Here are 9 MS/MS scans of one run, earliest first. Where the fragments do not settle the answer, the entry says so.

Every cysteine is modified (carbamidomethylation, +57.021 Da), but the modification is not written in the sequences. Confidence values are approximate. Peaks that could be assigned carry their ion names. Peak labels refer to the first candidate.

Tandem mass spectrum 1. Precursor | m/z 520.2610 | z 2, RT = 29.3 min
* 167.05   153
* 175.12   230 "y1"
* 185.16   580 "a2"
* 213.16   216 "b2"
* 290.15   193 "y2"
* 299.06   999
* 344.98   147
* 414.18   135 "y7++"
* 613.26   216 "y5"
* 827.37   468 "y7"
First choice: LVVDAHDDR 99%

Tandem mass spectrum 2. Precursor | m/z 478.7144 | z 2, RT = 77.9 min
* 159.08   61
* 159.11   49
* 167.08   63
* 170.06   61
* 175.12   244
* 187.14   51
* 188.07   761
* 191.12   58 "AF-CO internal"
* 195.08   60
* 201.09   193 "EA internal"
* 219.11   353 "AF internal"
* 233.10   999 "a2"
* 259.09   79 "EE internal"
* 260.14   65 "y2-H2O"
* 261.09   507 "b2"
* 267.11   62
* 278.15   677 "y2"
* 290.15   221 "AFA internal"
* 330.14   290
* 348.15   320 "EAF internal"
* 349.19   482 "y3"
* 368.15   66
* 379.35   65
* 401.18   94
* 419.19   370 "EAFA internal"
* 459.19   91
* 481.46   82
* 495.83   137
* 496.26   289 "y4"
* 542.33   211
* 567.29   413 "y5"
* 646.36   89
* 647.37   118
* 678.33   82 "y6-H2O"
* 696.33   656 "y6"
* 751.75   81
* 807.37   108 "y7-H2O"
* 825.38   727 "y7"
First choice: MEEAFAMK 99%

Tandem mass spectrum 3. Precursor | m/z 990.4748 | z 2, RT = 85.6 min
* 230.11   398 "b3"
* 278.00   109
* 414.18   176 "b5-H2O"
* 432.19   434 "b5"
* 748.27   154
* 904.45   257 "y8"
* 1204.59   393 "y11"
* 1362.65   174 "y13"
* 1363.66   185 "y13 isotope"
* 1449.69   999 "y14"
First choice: SAAMAVSSANSVNQETLSGR 90%

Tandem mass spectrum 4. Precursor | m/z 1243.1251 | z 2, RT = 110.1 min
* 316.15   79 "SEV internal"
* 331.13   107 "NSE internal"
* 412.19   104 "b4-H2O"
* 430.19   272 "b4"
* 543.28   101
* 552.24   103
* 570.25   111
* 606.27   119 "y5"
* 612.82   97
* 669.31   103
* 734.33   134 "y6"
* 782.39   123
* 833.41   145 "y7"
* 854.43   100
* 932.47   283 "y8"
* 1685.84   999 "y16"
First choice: VNSEVLSAPATNGDVVVVQTQDDK 90%

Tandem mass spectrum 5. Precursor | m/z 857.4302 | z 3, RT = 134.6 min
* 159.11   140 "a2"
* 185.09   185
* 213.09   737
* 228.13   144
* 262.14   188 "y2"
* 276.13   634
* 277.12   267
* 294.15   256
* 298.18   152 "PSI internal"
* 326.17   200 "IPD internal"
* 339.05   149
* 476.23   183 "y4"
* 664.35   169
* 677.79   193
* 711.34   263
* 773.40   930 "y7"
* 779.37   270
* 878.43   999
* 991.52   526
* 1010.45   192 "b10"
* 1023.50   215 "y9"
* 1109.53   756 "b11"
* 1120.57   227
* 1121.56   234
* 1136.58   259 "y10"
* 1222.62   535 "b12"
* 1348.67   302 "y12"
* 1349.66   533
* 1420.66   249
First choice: VSGQSTQHQGVIPDISYPSIVDDK 90%

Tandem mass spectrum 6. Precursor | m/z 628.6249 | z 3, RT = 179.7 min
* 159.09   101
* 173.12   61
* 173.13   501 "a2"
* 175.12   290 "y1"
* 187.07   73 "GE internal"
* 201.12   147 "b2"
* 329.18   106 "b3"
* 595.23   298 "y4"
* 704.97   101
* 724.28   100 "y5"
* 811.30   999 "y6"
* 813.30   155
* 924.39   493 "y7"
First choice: SIQAFGEQVISEMCER 90%

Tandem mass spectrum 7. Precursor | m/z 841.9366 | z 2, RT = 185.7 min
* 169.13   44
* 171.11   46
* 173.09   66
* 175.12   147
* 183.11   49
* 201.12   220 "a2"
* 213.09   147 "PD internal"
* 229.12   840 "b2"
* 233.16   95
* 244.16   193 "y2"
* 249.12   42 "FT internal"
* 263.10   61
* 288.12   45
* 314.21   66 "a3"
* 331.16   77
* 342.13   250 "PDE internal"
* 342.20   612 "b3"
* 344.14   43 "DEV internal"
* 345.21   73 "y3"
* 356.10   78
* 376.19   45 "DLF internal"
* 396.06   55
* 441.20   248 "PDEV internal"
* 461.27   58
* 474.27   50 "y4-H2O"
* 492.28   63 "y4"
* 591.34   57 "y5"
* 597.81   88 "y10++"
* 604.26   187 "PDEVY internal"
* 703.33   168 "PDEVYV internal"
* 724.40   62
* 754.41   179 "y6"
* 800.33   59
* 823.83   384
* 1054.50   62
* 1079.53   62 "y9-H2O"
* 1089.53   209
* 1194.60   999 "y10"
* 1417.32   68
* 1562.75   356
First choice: IDLFPDEVYVFTPK 99%

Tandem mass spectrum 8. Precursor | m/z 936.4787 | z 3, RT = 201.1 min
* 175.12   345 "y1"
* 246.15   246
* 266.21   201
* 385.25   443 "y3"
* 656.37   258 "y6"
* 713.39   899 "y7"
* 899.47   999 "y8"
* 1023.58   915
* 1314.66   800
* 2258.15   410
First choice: LNMGSQYLGAFTVGDQLLWGAAEPLR 60%

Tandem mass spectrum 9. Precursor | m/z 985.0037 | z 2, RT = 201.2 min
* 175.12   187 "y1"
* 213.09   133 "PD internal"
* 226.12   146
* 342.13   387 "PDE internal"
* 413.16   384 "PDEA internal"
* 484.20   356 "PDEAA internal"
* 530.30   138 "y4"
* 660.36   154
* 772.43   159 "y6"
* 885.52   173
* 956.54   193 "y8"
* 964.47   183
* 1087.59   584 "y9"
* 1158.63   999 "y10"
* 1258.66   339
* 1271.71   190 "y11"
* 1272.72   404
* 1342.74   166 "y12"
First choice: DVPDEAAIAMALIENIQR 99%

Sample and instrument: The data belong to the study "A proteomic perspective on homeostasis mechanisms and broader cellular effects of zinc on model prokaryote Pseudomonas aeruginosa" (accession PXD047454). Material from Pseudomonas aeruginosa PAO1 was analysed. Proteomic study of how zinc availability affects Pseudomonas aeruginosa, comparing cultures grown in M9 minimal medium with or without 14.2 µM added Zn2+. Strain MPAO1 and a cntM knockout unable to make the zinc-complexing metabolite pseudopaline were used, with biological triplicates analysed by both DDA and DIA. Sample details: material: cells; medium: M9 minimal medium; time: 16 h (mid-log phase). Protein digestion was performed with trypsin. Tandem mass spectra were obtained on Q Exactive.